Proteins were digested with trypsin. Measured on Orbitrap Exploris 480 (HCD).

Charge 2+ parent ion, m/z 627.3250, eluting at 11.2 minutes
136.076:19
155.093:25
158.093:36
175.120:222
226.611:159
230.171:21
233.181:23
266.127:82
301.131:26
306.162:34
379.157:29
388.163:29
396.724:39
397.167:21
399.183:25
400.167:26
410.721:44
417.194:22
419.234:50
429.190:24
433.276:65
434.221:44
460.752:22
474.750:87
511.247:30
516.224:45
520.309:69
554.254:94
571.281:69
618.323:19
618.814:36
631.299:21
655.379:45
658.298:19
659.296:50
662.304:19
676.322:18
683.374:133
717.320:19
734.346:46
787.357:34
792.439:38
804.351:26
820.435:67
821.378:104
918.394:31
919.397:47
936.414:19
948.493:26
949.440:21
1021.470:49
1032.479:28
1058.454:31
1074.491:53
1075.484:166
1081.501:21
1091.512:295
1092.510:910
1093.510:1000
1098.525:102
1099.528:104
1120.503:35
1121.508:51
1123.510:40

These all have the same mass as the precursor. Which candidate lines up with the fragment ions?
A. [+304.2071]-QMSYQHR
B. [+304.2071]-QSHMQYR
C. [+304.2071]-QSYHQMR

Select C ([+304.2071]-QSYHQMR).

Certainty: 99%
Ions assigned: 136.08 imm(Y), 158.09 y1-NH3, 175.12 y1, 306.16 y2, 388.16 internal-SYH, 397.17 internal-HQM, 410.72 b4(2+), 417.19 y3-NH3, 429.19 internal-YHQ, 433.28 b1, 434.22 y3, 474.75 b5(2+), 516.22 internal-SYHQ, 520.31 b2, 554.25 y4-NH3, 571.28 y4, 618.32 precursor-H2O(2+), 618.81 precursor-NH3(2+), 655.38 a3, 683.37 b3, 717.32 y5-NH3, 734.35 y5, 792.44 a4, 804.35 y6-NH3, 820.44 b4, 821.38 y6, 948.49 b5